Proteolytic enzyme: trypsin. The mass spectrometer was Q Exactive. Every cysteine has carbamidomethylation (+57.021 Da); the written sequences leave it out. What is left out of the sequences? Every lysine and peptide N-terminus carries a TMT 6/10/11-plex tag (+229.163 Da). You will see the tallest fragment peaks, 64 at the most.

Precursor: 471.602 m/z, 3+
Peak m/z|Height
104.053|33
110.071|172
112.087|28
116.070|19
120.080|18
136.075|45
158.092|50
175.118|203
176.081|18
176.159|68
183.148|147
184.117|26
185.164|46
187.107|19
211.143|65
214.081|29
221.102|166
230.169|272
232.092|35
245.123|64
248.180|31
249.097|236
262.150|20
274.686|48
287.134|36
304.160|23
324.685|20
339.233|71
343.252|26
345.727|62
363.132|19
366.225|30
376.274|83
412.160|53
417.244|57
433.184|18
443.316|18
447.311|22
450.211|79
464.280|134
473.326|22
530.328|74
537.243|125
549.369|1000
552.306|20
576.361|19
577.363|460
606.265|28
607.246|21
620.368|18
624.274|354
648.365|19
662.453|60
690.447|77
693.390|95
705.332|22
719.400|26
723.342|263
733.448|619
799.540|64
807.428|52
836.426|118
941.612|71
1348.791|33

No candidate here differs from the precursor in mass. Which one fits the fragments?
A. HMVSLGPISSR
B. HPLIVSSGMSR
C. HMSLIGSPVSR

B. Matching b and y ions: 3 for A, 12 for B and 3 for C.

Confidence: 0.99
Annotation: 104.053 is immonium M, 110.071 is immonium H, 112.087 is immonium R-NH3, 158.092 is y1-NH3, 175.118 is y1, 183.148 is int(PL-CO), 184.117 is b1^2, 187.107 is int(VS), 211.143 is int(PL), 214.081 is int(SSG-H2O), 230.169 is cleaved tag, 232.092 is int(SSG), 245.123 is y2-NH3, 262.150 is y2, 339.233 is a1, 345.727 is b4^2, 363.132 is int(SSGM), 433.184 is y4-NH3, 450.211 is y4, 464.280 is b2, 537.243 is y5, 549.369 is a3, 577.363 is b3, 606.265 is y6-H2O, 607.246 is y6-NH3, 624.274 is y6, 662.453 is a4, 690.447 is b4, 705.332 is y7-H2O, 723.342 is y7, 836.426 is y8